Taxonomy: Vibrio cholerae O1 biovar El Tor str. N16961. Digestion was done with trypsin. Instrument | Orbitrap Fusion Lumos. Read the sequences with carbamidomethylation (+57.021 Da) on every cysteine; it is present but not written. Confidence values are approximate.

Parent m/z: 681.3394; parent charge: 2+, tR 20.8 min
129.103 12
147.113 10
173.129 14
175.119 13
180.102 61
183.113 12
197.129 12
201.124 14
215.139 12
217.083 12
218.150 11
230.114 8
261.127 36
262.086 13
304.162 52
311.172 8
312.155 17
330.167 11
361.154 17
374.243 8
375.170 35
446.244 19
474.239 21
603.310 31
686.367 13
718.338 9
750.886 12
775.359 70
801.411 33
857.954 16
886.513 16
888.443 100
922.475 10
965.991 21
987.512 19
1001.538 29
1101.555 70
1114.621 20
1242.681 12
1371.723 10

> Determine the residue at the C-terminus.
Residue: arginine (R).

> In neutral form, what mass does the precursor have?
Mass (neutral) 1360.664 Da, computed as (m/z − 1.00728) × 2.

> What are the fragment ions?
| m/z | ion |
|---|---|
| 175.119 | y(1) |
| 304.162 | y(2) |
| 603.310 | y(5) |
| 718.338 | y(6) |
| 775.359 | y(7) |
| 888.443 | y(8) |
| 987.512 | y(9) |
| 1101.555 | y(10) |
| 261.127 | b(2) |
| 375.170 | b(3) |
| 474.239 | b(4) |
| 197.129 | b(2)-CH4SO |
| 311.172 | b(3)-CH4SO |
| 446.244 | a(4) |
| 262.086 | M(ox)N internal |
| 361.154 | M(ox)NV internal |

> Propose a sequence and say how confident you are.
IM(ox)NVLGDAIDER
How sure: 0.99
Further peaks fit a co-eluting peptide: ISELTEEQIDQLRDGVAK/3 at m/z 682.02, with y(1) 147.113, b(2) 201.124, y(2) 218.150, b(3) 330.167, y(4) 374.243, y(8) 886.513, y(9) 1001.538, y(10) 1114.621, y(11) 1242.681, y(12) 1371.723